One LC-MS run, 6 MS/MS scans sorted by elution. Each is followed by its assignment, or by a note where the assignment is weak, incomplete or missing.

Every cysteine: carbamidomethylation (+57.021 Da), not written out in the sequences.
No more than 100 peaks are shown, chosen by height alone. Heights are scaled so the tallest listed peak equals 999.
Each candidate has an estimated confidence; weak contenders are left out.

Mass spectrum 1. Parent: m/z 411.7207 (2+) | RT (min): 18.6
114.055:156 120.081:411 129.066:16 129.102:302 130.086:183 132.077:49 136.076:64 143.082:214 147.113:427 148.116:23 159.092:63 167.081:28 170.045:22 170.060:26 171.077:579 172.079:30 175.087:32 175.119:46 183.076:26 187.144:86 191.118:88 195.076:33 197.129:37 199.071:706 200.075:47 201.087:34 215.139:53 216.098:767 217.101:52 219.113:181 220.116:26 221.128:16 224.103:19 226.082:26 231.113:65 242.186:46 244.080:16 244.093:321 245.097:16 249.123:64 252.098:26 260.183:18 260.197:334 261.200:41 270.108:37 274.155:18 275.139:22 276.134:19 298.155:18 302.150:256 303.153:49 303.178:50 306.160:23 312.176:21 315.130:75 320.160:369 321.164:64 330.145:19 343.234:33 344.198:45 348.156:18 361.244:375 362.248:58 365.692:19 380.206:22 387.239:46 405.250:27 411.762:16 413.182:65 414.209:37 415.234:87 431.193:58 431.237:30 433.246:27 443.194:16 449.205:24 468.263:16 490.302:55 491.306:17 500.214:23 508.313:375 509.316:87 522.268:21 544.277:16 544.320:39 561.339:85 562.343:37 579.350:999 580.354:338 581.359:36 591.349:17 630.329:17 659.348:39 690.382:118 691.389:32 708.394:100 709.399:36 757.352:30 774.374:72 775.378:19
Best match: ENAFTLK, 0.20 or ENAFLTK, 0.10 or none of these, 0.70
Ions assigned under the best match: Imm-F = 120.08 | y1-H2O = 129.10 | y1-NH3 = 130.09 | y1 = 147.11 | y1 M+1 = 148.12 | TL-CO internal = 187.14 | AF-CO internal = 191.12 | TL-H2O internal = 197.13 | TL internal = 215.14 | a2 = 216.10 | a2 M+1 = 217.10 | AF internal = 219.11 | AF internal M+1 = 220.12 | FT-CO internal = 221.13 | b2-H2O = 226.08 | FT-H2O internal = 231.11 | y2-H2O = 242.19 | b2 = 244.09 | b2 M+1 = 245.10 | FT internal = 249.12 | y2 = 260.20 | y2 M+1 = 261.20 | AFT-H2O internal = 302.15 | AFT-H2O internal M+1 = 303.15 | b3 = 315.13 | AFT internal = 320.16 | AFT internal M+1 = 321.16 | y3-H2O = 343.23 | y3 = 361.24 | y3 M+1 = 362.25 | AFTL internal = 433.25 | y4-H2O = 490.30 | y4-H2O M+1 = 491.31 | y4 = 508.31 | y4 M+1 = 509.32 | y5-H2O = 561.34 | y5-H2O M+1 = 562.34 | y5 = 579.35 | y5 M+1 = 580.35 | y5 M+2 = 581.36
Likely interfering peptide: FWKDDLQQR (3+, m/z 412.54): y1 = 175.12 | y2 = 303.18 | y3 = 431.24 | y4 = 544.32 | y5 = 659.35 | y6 = 774.37

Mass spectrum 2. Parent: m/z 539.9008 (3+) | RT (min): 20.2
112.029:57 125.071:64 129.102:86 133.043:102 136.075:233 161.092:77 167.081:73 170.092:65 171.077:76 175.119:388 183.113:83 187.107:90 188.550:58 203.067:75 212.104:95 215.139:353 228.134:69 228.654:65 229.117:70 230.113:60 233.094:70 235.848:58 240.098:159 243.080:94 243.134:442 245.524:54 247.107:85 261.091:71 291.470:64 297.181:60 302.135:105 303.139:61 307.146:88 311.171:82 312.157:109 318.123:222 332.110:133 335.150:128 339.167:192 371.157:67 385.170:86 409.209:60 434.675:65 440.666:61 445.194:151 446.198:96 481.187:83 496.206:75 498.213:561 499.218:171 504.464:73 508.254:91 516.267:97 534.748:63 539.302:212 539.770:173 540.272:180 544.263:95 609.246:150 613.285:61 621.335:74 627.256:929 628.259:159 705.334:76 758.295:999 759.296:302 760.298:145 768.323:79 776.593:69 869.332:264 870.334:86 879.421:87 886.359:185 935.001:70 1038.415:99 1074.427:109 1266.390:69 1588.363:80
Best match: LESDVSTQMEYCR, 0.99
Error: -0.3 ppm
Intensity explained: 68%
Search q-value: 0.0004
Ions assigned: Imm-C(cam) = 133.04 | Imm-Y = 136.08 | y1 = 175.12 | VS internal = 187.11 | SD internal = 203.07 | TQ-H2O internal = 212.10 | a2 = 215.14 | TQ internal = 230.11 | ME-CO internal = 233.09 | ME-H2O internal = 243.08 | b2 = 243.13 | ME internal = 261.09 | SDV internal = 302.14 | b3-H2O = 312.16 | y2-NH3 = 318.12 | ESD internal = 332.11 | y2 = 335.15 | y6-H2O++ = 434.68 | b4 = 445.19 | b4 M+1 = 446.20 | y3-NH3 = 481.19 | y3 = 498.21 | y3 M+1 = 499.22 | a5 = 516.27 | b5 = 544.26 | y4-H2O = 609.25 | b6-H2O = 613.29 | y4 = 627.26 | y4 M+1 = 628.26 | y5 = 758.30 | y5 M+1 = 759.30 | y5 M+2 = 760.30 | y6-NH3 = 869.33 | y6-NH3 M+1 = 870.33 | y6 = 886.36 | y8 = 1074.43

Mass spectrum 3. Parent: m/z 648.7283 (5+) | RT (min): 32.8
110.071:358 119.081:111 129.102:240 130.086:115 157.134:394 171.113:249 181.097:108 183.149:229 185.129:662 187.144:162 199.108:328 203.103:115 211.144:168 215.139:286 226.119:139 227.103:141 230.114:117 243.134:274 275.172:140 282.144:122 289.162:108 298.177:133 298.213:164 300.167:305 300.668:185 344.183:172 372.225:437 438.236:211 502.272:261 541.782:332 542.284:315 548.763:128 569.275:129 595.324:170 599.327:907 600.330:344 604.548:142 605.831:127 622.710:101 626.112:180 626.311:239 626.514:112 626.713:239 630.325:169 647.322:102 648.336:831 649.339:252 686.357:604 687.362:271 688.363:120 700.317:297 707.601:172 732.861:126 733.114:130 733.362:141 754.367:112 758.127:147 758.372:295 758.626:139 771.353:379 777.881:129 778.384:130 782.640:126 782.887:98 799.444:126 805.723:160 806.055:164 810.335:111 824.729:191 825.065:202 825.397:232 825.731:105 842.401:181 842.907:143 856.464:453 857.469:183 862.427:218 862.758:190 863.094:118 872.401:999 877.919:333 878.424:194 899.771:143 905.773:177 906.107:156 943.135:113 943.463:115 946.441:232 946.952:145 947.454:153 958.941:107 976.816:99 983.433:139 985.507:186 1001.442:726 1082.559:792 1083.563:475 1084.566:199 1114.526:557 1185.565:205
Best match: LPTTLELGHCIIHAENDDKPEGLSPNVNR, 0.99
Error: +0.3 ppm
Intensity explained: 48%
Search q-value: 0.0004
Ions assigned: Imm-H = 110.07 | a2 = 183.15 | b2 = 211.14 | y2 = 289.16 | LSP internal = 298.18 | y5++ = 300.17 | y5++ M+1 = 300.67 | TLE internal = 344.18 | y4 = 502.27 | y10++ = 541.78 | PTTLE internal = 542.28 | y5 = 599.33 | y5 M+1 = 600.33 | y11++ = 605.83 | y28^5 = 626.11 | y28^5 M+1 = 626.31 | y28^5 M+2 = 626.51 | y28^5 M+3 = 626.71 | y6 = 686.36 | y6 M+1 = 687.36 | y6 M+2 = 688.36 | y14++ = 777.88 | y14++ M+1 = 778.38 | y7 = 799.44 | y21+++ = 805.72 | y21+++ M+1 = 806.06 | y22+++ = 824.73 | y22+++ M+1 = 825.07 | y22+++ M+2 = 825.40 | y22+++ M+3 = 825.73 | y15++ = 842.40 | y15++ M+1 = 842.91 | y8 = 856.46 | y8 M+1 = 857.47 | y23+++ = 862.43 | y23+++ M+1 = 862.76 | y23+++ M+2 = 863.09 | y16++ = 877.92 | y16++ M+1 = 878.42 | y25+++ = 943.14 | y25+++ M+1 = 943.46 | y17++ = 946.44 | y26+++ = 976.82 | y9 = 985.51 | y10 = 1082.56 | y10 M+1 = 1083.56 | y10 M+2 = 1084.57

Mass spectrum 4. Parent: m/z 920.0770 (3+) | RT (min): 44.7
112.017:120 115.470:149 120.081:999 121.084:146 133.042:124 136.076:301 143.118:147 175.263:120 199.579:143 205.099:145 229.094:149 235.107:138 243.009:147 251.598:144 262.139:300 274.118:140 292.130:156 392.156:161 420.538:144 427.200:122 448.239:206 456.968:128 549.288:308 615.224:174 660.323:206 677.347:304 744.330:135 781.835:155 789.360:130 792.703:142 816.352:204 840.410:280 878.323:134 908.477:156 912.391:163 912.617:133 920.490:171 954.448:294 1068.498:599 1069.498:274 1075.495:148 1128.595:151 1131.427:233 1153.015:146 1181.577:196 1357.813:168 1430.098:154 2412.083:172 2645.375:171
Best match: FGSYCPTTCGIADFLNNYQTSVDK, 0.99
Error: +1.5 ppm
Intensity explained: 58%
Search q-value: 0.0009
Ions assigned: Imm-F = 120.08 | Imm-F M+1 = 121.08 | Imm-C(cam) = 133.04 | Imm-Y = 136.08 | b2 = 205.10 | NN internal = 229.09 | y2 = 262.14 | b3-H2O = 274.12 | b3 = 292.13 | NNY internal = 392.16 | y4 = 448.24 | y5 = 549.29 | b5 = 615.22 | y6-NH3 = 660.32 | y6 = 677.35 | y7 = 840.41 | y8 = 954.45 | y9 = 1068.50 | y9 M+1 = 1069.50 | b10 = 1131.43 | y10 = 1181.58

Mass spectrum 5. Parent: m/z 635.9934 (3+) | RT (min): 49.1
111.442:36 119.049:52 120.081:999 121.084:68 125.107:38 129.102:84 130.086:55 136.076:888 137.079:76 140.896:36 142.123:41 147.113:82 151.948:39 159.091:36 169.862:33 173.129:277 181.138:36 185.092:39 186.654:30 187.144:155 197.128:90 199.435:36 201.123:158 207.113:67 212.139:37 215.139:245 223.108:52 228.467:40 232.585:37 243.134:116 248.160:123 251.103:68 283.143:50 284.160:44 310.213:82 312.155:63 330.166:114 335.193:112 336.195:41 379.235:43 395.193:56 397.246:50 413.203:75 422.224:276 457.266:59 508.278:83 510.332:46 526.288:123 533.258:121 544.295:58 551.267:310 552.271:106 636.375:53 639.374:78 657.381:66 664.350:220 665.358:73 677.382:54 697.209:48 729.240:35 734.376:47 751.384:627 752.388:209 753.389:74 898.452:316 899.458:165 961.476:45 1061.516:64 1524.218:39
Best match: LTLESLTSYFSIESSTK, 0.99
Error: -1.8 ppm
Intensity explained: 83%
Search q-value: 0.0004
Ions assigned: Imm-F = 120.08 | Imm-F M+1 = 121.08 | y1-H2O = 129.10 | y1-NH3 = 130.09 | Imm-Y = 136.08 | Imm-Y M+1 = 137.08 | y1 = 147.11 | SL-CO internal = 173.13 | a2 = 187.14 | b2-H2O = 197.13 | SL internal = 201.12 | b2 = 215.14 | SY-CO internal = 223.11 | LE internal = 243.13 | y2 = 248.16 | SY internal = 251.10 | b3-H2O = 310.21 | LES-H2O internal = 312.16 | LES internal = 330.17 | y3 = 335.19 | y3 M+1 = 336.20 | y4 = 422.22 | b4 = 457.27 | b5-H2O = 526.29 | y5-H2O = 533.26 | b5 = 544.30 | y5 = 551.27 | y5 M+1 = 552.27 | b6-H2O = 639.37 | b6 = 657.38 | y6 = 664.35 | y6 M+1 = 665.36 | y7 = 751.38 | y7 M+1 = 752.39 | y7 M+2 = 753.39 | y8 = 898.45 | y8 M+1 = 899.46 | y9 = 1061.52

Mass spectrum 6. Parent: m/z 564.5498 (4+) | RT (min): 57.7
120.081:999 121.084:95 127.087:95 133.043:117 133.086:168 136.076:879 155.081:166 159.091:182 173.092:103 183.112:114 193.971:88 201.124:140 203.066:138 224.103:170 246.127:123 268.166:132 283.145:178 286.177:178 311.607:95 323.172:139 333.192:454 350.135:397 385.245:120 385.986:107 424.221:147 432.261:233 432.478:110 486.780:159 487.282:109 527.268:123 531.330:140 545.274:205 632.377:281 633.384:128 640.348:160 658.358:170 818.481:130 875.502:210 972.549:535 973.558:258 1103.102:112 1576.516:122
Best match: ATLVCLISDFYPGSVTVVWK, 0.99
Error: -0.3 ppm
Intensity explained: 81%
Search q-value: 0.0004
Ions assigned: Imm-F = 120.08 | Imm-F M+1 = 121.08 | Imm-C(cam) = 133.04 | Imm-Y = 136.08 | b2-H2O = 155.08 | Imm-W = 159.09 | b2 = 173.09 | IS-H2O internal = 183.11 | IS internal = 201.12 | SD internal = 203.07 | b3-H2O = 268.17 | b3 = 286.18 | y2 = 333.19 | SDF internal = 350.14 | b4 = 385.25 | y3 = 432.26 | y9++ = 486.78 | y9++ M+1 = 487.28 | b5-H2O = 527.27 | y4 = 531.33 | b5 = 545.27 | y5 = 632.38 | y5 M+1 = 633.38 | b6-H2O = 640.35 | b6 = 658.36 | y7 = 818.48 | y8 = 875.50 | y9 = 972.55 | y9 M+1 = 973.56

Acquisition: Digestion: trypsin. The mass spectrometer was Q Exactive.